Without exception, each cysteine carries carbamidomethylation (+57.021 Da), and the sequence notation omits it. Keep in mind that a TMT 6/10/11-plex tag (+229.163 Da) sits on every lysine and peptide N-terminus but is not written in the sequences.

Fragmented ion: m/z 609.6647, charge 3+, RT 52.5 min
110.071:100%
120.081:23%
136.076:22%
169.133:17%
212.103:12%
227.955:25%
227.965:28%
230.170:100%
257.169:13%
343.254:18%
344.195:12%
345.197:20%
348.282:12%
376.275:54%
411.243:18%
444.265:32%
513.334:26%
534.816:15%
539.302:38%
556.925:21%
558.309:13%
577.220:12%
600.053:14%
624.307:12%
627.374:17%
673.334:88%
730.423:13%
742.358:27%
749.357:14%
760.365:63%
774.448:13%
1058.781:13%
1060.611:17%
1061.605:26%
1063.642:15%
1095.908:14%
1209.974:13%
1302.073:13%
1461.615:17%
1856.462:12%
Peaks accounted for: 376.28 (y1) | 513.33 (y2) | 257.17 (y2^2) | 627.37 (y3) | 774.45 (y4) | 345.20 (b1) | 444.27 (b2) | 558.31 (b3) | 673.33 (b4) | 760.37 (b5) | 742.36 (b5-H2O) | 344.20 (int(PVF)) | 110.07 (imm(H)) | 120.08 (imm(F)) | 230.17 (tag ion)
Candidate sequences:
#1 DVNDSPPVFNHK | secure
Precursor error: -0.3 ppm
Cleavages seen: 9 of 11
Protein match: Cadherin-87A (Cad87A, Q9VGG5)
Protein's organism: Drosophila melanogaster
Measured neutral mass: 1825.972 Da

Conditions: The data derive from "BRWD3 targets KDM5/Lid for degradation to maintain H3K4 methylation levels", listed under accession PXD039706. Species sampled: Drosophila melanogaster. The sample: material: embryos; time: 18-24 h after egg laying; extract: anti-HA immunoprecipitation; mixed conditions: BRWD3-HA IP and Oregon-R control IP, 3 replicates each. The proteins were cleaved with trypsin. Run on Orbitrap Fusion, fragmented with HCD.